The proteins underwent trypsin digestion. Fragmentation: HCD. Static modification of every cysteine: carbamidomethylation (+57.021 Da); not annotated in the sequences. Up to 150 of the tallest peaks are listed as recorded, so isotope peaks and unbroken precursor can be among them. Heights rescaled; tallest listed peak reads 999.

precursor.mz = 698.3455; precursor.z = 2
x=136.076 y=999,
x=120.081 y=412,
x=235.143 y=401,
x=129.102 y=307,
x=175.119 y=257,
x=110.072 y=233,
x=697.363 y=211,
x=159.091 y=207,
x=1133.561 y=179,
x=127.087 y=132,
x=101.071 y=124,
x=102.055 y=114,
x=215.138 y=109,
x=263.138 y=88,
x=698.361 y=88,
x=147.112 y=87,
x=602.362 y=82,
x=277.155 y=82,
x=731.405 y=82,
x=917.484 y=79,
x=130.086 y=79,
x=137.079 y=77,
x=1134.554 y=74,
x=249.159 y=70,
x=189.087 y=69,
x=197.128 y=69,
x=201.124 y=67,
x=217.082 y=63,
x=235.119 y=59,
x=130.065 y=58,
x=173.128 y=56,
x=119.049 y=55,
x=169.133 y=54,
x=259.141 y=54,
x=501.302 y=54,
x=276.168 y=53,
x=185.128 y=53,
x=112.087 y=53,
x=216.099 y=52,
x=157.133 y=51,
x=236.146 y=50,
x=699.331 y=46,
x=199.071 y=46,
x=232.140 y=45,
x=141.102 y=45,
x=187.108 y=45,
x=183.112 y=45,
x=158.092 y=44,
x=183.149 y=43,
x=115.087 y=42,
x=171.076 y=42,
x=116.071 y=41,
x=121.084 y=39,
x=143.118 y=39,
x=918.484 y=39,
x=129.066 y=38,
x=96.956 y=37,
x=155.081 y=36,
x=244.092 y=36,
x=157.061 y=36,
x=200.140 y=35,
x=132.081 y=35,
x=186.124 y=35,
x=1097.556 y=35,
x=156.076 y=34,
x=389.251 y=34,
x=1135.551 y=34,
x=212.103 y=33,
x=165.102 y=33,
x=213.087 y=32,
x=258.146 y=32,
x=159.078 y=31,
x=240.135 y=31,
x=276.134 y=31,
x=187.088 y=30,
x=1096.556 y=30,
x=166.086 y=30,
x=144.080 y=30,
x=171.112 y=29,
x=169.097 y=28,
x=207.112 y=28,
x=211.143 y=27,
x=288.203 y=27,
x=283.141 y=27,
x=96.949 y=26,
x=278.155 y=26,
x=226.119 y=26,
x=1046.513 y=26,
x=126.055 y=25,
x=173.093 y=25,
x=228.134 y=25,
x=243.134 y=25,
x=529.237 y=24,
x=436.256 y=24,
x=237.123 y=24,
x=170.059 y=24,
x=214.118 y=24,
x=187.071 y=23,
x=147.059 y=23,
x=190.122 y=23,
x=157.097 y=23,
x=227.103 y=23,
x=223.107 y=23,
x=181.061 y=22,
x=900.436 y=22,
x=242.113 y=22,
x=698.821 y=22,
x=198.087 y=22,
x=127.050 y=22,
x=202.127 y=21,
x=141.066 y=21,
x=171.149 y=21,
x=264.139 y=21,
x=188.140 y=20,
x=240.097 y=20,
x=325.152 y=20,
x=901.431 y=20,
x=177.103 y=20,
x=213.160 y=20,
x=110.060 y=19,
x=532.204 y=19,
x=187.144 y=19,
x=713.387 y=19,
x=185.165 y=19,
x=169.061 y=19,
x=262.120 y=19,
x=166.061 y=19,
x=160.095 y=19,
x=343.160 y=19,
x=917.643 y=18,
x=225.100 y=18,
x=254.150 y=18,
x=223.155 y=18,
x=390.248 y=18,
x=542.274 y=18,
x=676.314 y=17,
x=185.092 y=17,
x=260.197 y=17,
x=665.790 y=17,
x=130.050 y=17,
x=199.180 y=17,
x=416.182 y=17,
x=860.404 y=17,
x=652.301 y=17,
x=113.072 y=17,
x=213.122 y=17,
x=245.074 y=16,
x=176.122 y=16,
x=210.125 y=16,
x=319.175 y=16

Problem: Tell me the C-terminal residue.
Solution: R = arginine.

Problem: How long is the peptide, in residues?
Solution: It contains 11 residues.

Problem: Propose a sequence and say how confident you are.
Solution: YVSEWENVITR - 0.99

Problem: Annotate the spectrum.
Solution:
175.12  y1
276.17  y2
389.25  y3
602.36  y5
731.41  y6
917.48  y7
1133.56  y9
263.14  b2
158.09  y1-NH3
259.14  y2-NH3
235.14  a2
325.15  internal ENV-H2O
343.16  internal ENV
529.24  internal WENV
532.20  internal SEWE
102.06  E immonium
112.09  R-NH3 immonium
136.08  Y immonium
159.09  W immonium
137.08  Y immonium 13C
160.10  W immonium 13C
176.12  y1 13C
236.15  a2 13C
264.14  b2 13C
918.48  y7 13C

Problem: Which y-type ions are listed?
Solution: y1, y2, y3, y5, y6, y7 and y9.

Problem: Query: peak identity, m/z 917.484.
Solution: The signal at m/z 917.484 corresponds to y7, namely the last 7 residues (WENVITR), charge 1+.